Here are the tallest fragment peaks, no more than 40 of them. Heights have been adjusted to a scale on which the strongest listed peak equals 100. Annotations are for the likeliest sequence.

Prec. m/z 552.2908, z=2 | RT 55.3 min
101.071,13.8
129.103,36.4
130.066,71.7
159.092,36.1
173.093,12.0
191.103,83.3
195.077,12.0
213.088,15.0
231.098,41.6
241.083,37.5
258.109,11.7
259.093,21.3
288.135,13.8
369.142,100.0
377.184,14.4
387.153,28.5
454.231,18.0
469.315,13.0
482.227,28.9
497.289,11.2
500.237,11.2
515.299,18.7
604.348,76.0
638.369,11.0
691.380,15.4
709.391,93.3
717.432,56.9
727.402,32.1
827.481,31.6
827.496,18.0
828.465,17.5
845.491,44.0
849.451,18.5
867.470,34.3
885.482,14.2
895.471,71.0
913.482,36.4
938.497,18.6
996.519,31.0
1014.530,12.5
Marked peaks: [(191.103, "y2"), (377.184, "y3"), (604.348, "y5"), (717.432, "y6"), (845.491, "y7"), (259.093, "b2"), (387.153, "b3"), (500.237, "b4"), (727.402, "b6"), (913.482, "b7"), (1014.530, "b8"), (173.093, "y2-H2O"), (827.481, "y7-H2O"), (828.465, "y7-NH3"), (241.083, "b2-H2O"), (369.142, "b3-H2O"), (482.227, "b4-H2O"), (709.391, "b6-H2O"), (895.471, "b7-H2O"), (996.519, "b8-H2O"), (231.098, "a2"), (885.482, "a7"), (258.109, "int. EQ"), (288.135, "int. WT"), (469.315, "int. QIKV"), (515.299, "int. KVWT"), (101.071, "imm. Q"), (159.092, "imm. W")]
Ranking:
1) EEQIKVWTA [near certain, 99%]
PTMs: none | Formula: C50H78N12O16 | Matched intensity: 78% | Bonds covered: 6 of 8 | Protein match: Importin-9 (IPO9, Q96P70) | Protein positions: 372-380 | Order not fixed by the main ion series: K5-V6

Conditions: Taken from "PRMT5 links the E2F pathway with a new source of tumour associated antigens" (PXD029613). Sample: Homo sapiens. The sample: strain: HCT116; material: colon cancer cells. No protease was added before measurement. Data acquired on Orbitrap Fusion Lumos.